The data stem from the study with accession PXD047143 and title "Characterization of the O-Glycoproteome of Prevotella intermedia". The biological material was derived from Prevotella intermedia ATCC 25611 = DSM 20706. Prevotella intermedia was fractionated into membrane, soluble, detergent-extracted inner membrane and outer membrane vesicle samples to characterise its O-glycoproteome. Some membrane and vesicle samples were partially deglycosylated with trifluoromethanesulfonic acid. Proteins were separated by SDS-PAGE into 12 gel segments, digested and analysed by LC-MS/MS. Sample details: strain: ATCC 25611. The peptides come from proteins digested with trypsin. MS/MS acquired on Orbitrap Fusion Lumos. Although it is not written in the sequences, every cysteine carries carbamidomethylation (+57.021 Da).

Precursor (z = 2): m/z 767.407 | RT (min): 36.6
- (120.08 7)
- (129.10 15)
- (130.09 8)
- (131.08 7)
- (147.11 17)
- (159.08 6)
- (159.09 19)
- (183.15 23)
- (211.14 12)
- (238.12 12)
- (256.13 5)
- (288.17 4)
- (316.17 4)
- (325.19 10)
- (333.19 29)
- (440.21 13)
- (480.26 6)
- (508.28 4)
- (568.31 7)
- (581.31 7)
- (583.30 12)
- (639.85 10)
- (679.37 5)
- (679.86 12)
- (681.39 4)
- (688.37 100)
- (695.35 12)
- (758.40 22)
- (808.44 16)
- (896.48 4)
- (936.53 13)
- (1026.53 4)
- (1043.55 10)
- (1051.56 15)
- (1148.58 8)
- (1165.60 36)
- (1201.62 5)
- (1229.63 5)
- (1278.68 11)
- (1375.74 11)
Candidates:
* GTPLNDKLNTFWK - 0.99
Molecular formula: C71H108N18O20
Backbone bonds with an ion: 11 of 12
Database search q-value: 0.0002
Order not shown by the fragments: G1-T2
Interpreted peaks: 688.37 is y11^2; 1165.60 is y9; 333.19 is y2; 183.15 is int. PL-CO; 758.40 is p-H2O^2; 159.09 is imm(W); 147.11 is y1; 808.44 is y6; 1051.56 is y8; 129.10 is y1-H2O; 440.21 is int. PLND; 936.53 is y7; 695.35 is y5; 679.86 is y11-NH3^2; 211.14 is int. PL; 583.30 is y9^2; 238.12 is b3-H2O; 1278.68 is y10; 1375.74 is y11; 325.19 is int. PLN; 639.85 is y10^2; 1148.58 is y9-NH3; 130.09 is y1-NH3; 131.08 is a2; 581.31 is y4; 568.31 is int. PLNDK; 120.08 is imm(F); 480.26 is y3; 159.08 is b2; 1201.62 is b11; 256.13 is b3; 679.37 is y11-H2O^2; 316.17 is y2-NH3; 681.39 is int. PLNDKL